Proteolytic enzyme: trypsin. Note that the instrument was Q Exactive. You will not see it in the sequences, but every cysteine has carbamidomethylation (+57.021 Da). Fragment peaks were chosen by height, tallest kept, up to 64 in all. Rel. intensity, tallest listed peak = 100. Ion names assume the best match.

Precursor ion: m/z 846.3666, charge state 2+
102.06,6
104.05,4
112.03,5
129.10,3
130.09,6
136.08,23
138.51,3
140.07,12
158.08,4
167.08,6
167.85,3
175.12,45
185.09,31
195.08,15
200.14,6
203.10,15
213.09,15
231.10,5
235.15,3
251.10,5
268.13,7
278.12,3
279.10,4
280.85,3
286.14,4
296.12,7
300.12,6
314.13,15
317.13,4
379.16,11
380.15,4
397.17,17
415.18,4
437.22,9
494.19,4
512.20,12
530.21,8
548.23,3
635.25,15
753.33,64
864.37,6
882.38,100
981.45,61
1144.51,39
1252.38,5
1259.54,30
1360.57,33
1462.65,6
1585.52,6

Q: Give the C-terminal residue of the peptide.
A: Arginine (R).

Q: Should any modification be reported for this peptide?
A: No, none.

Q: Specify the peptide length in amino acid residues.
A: 14 residues.

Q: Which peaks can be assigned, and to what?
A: 102.06 a1; 104.05 Imm-M; 136.08 Imm-Y; 175.12 y1; 203.10 a2; 213.09 b2-H2O; 231.10 b2; 251.10 internal DY-CO; 268.13 internal VEG-H2O; 279.10 internal DY; 286.14 internal VEG; 314.13 b3-H2O; 317.13 internal GMQ; 380.15 internal TDY; 415.18 b4-H2O; 437.22 y3; 530.21 b5-H2O; 548.23 b5; 753.33 y6; 864.37 y7-H2O; 882.38 y7; 981.45 y8; 1144.51 y9; 1259.54 y10; 1360.57 y11

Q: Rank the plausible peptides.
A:
  ETTTDYVEGMQFDR | 99%

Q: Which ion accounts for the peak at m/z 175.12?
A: The ion y1 accounts for m/z 175.12: the last residue (R), charge 1+.

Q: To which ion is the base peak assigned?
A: m/z 882.38 is due to y7, that is, the last 7 residues (EGMQFDR), charge 1+.

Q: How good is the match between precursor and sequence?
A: That is an error of +2.5 ppm, since the calculated m/z is 846.3645.

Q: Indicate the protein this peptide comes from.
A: Chaperonin GroEL (groEL, S5ZQ70, Treponema pedis), residues 183 to 196.